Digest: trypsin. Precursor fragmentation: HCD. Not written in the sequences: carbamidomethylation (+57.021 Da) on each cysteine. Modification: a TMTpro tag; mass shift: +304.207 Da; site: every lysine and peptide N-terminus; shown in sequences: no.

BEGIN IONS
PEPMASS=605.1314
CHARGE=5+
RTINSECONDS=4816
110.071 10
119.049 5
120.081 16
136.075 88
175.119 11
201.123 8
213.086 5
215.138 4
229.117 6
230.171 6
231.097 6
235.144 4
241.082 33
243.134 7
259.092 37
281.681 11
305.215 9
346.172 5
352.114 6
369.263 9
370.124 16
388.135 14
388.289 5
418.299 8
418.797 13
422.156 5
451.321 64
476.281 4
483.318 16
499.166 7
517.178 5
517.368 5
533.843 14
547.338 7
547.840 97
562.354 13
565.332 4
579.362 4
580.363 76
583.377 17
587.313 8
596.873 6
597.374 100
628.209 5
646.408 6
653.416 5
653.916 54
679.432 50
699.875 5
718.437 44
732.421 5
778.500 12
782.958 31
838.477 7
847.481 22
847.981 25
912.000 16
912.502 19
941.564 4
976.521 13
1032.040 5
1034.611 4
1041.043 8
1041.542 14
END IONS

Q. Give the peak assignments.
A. {"136.08": "imm. Y", "201.12": "internal VE-CO", "215.14": "internal LE-CO", "229.12": "internal VE", "231.10": "internal EE-CO", "241.08": "internal EE-H2O", "243.13": "internal LE", "259.09": "internal EE", "281.68": "y2-H2O²⁺", "305.22": "tag ion", "369.26": "b1²⁺", "370.12": "internal EEE-H2O", "388.14": "internal EEE", "418.80": "b2²⁺", "422.16": "internal EEY", "451.32": "y1", "483.32": "b3²⁺", "517.18": "internal EEEE", "547.84": "b4²⁺", "562.35": "y2-H2O", "580.36": "y2", "597.37": "b5²⁺", "653.92": "b6²⁺", "679.43": "y3", "718.44": "b7²⁺", "778.50": "y4", "782.96": "b8²⁺", "838.48": "b9-H2O²⁺", "847.48": "b9²⁺", "847.98": "b9²⁺+i", "912.00": "b10²⁺", "912.50": "b10²⁺+i", "941.56": "y5", "976.52": "b11²⁺", "1032.04": "b12-H2O²⁺", "1041.04": "b12²⁺", "1041.54": "b12²⁺+i"}

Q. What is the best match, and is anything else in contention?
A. KVEEVLEEEEEEYVVEK [confident]

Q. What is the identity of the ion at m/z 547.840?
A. The peak at m/z 547.840 is the ion b4²⁺, which here means the first 4 residues (KVEE), charge 2+.

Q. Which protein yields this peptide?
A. Chromobox protein homolog 1 (CBX1, P83916), residues 9 to 25.

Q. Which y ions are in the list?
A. y1, y2, y3, y4 and y5.